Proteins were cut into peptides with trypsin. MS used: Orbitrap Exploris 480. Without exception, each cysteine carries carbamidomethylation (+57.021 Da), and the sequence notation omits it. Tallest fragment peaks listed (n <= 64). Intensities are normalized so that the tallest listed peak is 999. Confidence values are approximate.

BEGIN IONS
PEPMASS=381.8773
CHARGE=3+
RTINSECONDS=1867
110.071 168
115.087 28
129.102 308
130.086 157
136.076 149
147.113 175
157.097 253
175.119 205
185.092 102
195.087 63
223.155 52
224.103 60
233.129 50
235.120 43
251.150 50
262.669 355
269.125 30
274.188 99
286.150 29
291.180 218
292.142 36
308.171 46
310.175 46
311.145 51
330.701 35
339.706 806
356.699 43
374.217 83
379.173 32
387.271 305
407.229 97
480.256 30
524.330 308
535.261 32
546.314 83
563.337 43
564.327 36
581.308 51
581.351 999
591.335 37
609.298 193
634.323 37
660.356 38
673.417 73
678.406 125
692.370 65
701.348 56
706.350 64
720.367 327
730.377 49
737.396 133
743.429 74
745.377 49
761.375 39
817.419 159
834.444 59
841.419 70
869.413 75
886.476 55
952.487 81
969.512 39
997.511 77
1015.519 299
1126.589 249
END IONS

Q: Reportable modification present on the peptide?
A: No, there is none to report.

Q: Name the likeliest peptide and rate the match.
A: KERPPEPYK - almost certain

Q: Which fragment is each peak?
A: 147.113 = y1, 310.175 = y2, 407.229 = y3, 730.377 = y6, 886.476 = y7, 1015.519 = y8, 737.396 = b6, 834.444 = b7, 997.511 = b8, 129.102 = y1-H2O, 130.086 = y1-NH3, 720.367 = b6-NH3, 817.419 = b7-NH3, 969.512 = a8, 480.256 = int ERPP, 136.076 = Imm-Y

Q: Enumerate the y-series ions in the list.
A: y1, y2, y3, y6, y7 and y8.

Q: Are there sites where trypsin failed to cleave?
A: Missed cleavage count: 1; located after K1.

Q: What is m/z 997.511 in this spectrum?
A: m/z: 997.511 | Ion: b8 | Description: the first 8 residues (KERPPEPY), charge 1+

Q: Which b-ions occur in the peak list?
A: b6, b7 and b8.